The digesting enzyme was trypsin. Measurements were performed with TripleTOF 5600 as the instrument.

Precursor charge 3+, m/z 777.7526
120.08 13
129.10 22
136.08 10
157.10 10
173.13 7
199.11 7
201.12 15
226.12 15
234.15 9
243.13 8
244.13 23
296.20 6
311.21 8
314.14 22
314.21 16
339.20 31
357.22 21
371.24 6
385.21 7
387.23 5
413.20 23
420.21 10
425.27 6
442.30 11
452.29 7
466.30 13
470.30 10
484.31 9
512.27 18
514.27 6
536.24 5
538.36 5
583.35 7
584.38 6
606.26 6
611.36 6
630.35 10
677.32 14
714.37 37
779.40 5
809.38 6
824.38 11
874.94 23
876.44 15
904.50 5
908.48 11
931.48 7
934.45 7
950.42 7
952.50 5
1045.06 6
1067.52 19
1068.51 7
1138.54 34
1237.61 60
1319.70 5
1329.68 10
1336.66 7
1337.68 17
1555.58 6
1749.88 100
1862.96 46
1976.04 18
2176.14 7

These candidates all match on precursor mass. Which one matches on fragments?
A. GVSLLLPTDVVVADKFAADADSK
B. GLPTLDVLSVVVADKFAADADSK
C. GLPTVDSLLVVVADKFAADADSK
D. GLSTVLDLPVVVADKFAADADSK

A (GVSLLLPTDVVVADKFAADADSK). Ion types: b and y; matched: 15 for A, 9 for B, 9 for C and 9 for D.

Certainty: near certain
Peak labels: immonium F = 120.08; a2 = 129.10; b2 = 157.10; b3-18 = 226.12; y2 = 234.15; b3 = 244.13; internal PTD = 314.14; internal SLL = 314.21; b4-18 = 339.20; b4 = 357.22; internal VVAD = 385.21; internal PTDV = 413.20; y4 = 420.21; a5 = 442.30; b5-18 = 452.29; b5 = 470.30; y6 = 606.26; y7 = 677.32; y8 = 824.38; y17(2+) = 874.94; y18(2+) = 931.48; y9-18 = 934.45; y10 = 1067.52; y11 = 1138.54; y12 = 1237.61; y13 = 1336.66